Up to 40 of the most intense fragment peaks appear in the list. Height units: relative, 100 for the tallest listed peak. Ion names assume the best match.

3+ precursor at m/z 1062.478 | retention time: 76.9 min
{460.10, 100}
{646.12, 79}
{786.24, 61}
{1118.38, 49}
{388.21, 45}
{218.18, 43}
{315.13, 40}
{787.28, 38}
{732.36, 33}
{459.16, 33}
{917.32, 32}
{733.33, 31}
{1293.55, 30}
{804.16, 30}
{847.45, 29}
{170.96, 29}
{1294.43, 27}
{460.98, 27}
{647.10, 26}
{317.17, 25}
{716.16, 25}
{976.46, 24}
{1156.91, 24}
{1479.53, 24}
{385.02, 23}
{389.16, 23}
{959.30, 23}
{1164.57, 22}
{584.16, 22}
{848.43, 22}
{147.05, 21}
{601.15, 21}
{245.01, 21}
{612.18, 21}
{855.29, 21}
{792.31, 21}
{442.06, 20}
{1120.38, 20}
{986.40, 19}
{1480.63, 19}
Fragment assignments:
147.05	y1
218.18	y2
315.13	b2-NH3
317.17	y3
388.21	y4
442.06	b3-H2O
459.16	y5
460.10	b3
460.98	b3 M+1
646.12	b4
647.10	b4 M+1
716.16	b5-NH3
732.36	y7
786.24	b6-H2O
787.28	b6-H2O M+1
804.16	b6
847.45	y8
917.32	b7
959.30	y9-NH3
976.46	y9
986.40	b8-H2O
1118.38	b10
1164.57	y11
1293.55	y12
1294.43	y12 M+1
1479.53	y14
1480.63	y14 M+1
ID: [Carbamidomethyl]-C[Carbamidomethyl]NQWSALSGGILTC[Carbamidomethyl]TGEESTEDC[Carbamidomethyl]IAAVAK, favoured

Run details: Digestion was done with trypsin. Fragmentation technique: HCD. Low-resolution MS/MS; allow 0.5 m/z on fragment masses.